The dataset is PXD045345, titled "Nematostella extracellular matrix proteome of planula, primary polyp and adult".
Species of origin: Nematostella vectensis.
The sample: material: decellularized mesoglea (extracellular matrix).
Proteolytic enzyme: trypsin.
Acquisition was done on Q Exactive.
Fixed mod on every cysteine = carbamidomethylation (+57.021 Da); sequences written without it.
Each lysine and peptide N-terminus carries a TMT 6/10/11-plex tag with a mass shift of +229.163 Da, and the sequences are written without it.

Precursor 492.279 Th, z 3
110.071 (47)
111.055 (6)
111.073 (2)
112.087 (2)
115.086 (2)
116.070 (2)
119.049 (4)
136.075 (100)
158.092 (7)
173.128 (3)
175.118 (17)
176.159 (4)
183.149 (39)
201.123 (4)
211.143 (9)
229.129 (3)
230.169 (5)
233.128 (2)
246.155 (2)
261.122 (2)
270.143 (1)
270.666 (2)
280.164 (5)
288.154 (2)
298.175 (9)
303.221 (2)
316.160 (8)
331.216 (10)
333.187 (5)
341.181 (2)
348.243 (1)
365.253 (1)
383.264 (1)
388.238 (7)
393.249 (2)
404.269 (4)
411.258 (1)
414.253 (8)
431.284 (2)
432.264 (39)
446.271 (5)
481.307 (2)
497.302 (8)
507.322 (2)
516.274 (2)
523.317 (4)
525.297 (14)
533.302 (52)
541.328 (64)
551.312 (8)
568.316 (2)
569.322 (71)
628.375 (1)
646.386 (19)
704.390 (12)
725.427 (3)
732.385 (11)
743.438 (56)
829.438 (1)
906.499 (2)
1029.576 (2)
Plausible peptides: {"TTHYPISISAR": "firm"}
Calculated monoisotopic mass: 1473.8143 Da | Backbone bonds with an ion: 10 of 10 | Residues the ladder does not order: none
Interpreted peaks: y1 175.118; y2 246.155; y3 333.187; y4 446.271; y5 533.302; y6 646.386; y7 743.438; y8 906.499; b1 331.216; b2 432.264; b3 569.322; b4 732.385; b5 829.438; y1-NH3 158.092; y2-NH3 229.129; y3-NH3 316.160; y5-NH3 516.274; y6-H2O 628.375; y7-H2O 725.427; b2-H2O 414.253; b3-H2O 551.312; a1 303.221; a2 404.269; a3 541.328; a4 704.390; int. IS-CO 173.128; int. PI-CO 183.149; int. IS 201.123; int. PI 211.143; int. YP-CO 233.128; int. YP 261.122; int. SIS-H2O 270.143; int. PIS-H2O 280.164; int. SIS 288.154; int. PIS 298.175; int. PISI 411.258; Imm-H 110.071; Imm-R-NH3 112.087; Imm-Y 136.075; whole tag 230.169; Imm-H iso1 111.073